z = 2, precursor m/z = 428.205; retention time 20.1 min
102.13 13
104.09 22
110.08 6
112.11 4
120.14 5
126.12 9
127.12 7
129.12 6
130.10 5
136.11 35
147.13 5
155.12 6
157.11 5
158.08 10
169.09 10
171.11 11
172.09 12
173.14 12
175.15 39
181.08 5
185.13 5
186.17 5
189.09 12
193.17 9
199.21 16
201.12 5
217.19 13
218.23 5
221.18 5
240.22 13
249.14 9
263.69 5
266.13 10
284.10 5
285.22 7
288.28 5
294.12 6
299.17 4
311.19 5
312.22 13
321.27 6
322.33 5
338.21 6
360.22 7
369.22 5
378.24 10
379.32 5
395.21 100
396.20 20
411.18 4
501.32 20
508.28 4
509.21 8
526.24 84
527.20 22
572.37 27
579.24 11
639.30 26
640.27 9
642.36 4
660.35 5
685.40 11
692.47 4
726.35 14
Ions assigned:
| m/z | ion |
|---|---|
| 175.15 | y1 +R |
| 338.21 | y2 +Y |
| 395.21 | y3 +G |
| 526.24 | y4 +M |
| 263.69 | y4 2+ |
| 639.30 | y5 +L |
| 726.35 | y6 +S |
| 217.19 | b2 +ES |
| 157.11 | y1-H2O |
| 158.08 | y1-NH3 |
| 378.24 | y3-NH3 |
| 508.28 | y4-H2O |
| 509.21 | y4-NH3 |
| 312.22 | b3-H2O |
| 102.13 | a1 |
| 189.09 | a2 |
| 104.09 | Imm-M |
| 136.11 | Imm-Y |
| 396.20 | y3 isotope |
| 527.20 | y4 isotope |
| 640.27 | y5 isotope |
Interpretation: ESLMGYR
Probability correct: 99%
Other candidates: n/a
Mods: none
Cleavages seen: 6 of 6
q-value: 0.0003
Protein match: Interferon gamma receptor 1 (Ifngr1, P15261)
Location: 462-468
Protein's organism: Mus musculus

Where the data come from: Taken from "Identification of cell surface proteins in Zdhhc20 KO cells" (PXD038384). The biological material was derived from Mus musculus. Conditions of this sample: material: pancreatic cancer cells; genotype: wild type (parental); extract: cell surface biotinylation enrichment. Digested with trypsin. Precursors were fragmented using HCD; instrument: Orbitrap Fusion Lumos. MS2 resolution: low (0.5 m/z tolerance).